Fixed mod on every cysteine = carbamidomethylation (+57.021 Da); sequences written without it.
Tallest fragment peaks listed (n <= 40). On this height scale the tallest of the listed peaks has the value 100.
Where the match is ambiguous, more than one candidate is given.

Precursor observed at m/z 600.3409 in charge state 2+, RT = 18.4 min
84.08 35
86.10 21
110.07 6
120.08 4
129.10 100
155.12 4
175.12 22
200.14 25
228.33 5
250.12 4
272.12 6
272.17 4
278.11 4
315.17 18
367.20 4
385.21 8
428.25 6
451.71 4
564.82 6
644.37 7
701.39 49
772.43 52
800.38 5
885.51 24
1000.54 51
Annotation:
84.08 immonium K-NH3
86.10 immonium L/I
175.12 y1
200.14 b2
315.17 b3
428.25 b4
564.82 y11²⁺
644.37 y6
701.39 y7
772.43 y8
885.51 y9
1000.54 y10
Best hit: AKDLAGGEAVIR
Probability correct: 99%
PTMs: none
Elemental formula: C51H90N16O17
Backbone bonds with an ion: 7 of 11
From protein: Signal recognition particle protein (srp, A0A0H3CCF4)
Position in protein: 55-66

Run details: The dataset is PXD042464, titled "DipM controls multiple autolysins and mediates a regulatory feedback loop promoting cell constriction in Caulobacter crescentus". Sample species: Caulobacter vibrioides. The digestion used trypsin. Instrument = Q Exactive Plus; fragmentation = HCD.